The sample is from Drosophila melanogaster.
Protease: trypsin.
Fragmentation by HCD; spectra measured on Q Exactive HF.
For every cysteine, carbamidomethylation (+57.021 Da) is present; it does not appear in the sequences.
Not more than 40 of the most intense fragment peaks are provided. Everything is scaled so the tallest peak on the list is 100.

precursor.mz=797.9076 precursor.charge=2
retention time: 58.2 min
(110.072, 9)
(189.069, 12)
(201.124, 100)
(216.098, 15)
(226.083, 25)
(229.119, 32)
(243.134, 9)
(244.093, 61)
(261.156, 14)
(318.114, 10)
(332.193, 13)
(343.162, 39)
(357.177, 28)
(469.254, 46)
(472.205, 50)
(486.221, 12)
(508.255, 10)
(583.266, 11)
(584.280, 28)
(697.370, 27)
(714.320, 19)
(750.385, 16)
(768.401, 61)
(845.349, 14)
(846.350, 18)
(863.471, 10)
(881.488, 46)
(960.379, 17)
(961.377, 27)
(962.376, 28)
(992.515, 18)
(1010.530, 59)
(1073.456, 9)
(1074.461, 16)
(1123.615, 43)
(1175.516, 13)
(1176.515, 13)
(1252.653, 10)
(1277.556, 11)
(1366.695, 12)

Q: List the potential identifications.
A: DINELEIALDHANK
P(correct): 99%

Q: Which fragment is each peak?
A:
  110.072 imm. H
  201.124 a2
  216.098 internal NE-CO
  226.083 internal NE-H2O
  229.119 b2
  243.134 internal EL
  244.093 internal NE
  261.156 y2
  332.193 y3
  343.162 b3
  357.177 internal INE
  469.254 y4
  472.205 b4
  486.221 internal NELE
  584.280 y5
  697.370 y6
  750.385 y7-H2O
  768.401 y7
  863.471 y8-H2O
  881.488 y8
  992.515 y9-H2O
  1010.530 y9
  1123.615 y10
  1252.653 y11
  1366.695 y12

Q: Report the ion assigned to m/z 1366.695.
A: The ion observed at m/z 1366.695 is y12. It represents the last 12 residues (NELEIALDHANK), charge 1+.

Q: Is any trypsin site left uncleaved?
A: No.

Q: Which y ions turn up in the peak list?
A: y2, y3, y4, y5, y6, y7, y8, y9, y10, y11 and y12.